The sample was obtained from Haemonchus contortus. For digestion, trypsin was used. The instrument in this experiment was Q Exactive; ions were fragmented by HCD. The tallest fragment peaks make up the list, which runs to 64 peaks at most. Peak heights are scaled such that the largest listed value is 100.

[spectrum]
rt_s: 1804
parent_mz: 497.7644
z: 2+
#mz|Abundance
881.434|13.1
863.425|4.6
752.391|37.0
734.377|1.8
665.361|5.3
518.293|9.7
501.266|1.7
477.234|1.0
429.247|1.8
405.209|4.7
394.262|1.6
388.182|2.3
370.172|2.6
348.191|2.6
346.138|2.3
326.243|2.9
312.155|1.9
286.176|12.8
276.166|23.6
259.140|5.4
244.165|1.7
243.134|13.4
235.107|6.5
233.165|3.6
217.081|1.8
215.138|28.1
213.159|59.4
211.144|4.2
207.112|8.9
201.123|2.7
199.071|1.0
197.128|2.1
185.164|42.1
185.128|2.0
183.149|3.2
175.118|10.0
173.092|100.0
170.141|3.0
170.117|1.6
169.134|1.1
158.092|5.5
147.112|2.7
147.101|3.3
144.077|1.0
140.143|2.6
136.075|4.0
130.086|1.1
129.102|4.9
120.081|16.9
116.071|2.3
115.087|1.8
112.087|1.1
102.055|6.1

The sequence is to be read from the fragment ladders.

Precursor record: m/z 497.7644 | charge 2+ | neutral mass 993.514 Da.

The y ladder begins at 19.018 (water plus a proton) and is read from the C-terminus:
y1 175.118: +156.100 = R
y2 276.166: +101.048 = T
y3 405.209: +129.043 = E
y4 518.293: +113.084 = L/I
y5 665.361: +147.068 = F
y6 752.391: +87.030 = S
y7 881.434: +129.043 = E
Last y -> MH+ (whole peptide): 113.09 = L/I

b series, reading in from the N-terminus, initial value a proton (1.007):
b2 243.134: +242.127 = a gap consistent with E + L/I, or K + N
b4 477.234: +234.100 = a gap consistent with A + Y, or F + S, or H + P

The matched peptide reads IESFLETR and has a calculated mass of 993.513 Da. The mass differences alone cannot distinguish L from I.

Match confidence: 99%
Peak identities: 102.055 [imm. E]; 112.087 [imm. R-NH3]; 120.081 [imm. F]; 158.092 [y(1)-NH3]; 175.118 [y(1)]; 215.138 [a(2)]; 243.134 [b(2)]; 259.140 [y(2)-NH3]; 276.166 [y(2)]; 312.155 [b(3)-H2O]; 348.191 [int(SFL)]; 388.182 [y(3)-NH3]; 405.209 [y(3)]; 477.234 [b(4)]; 501.266 [y(4)-NH3]; 518.293 [y(4)]; 665.361 [y(5)]; 734.377 [y(6)-H2O]; 752.391 [y(6)]; 863.425 [y(7)-H2O]; 881.434 [y(7)]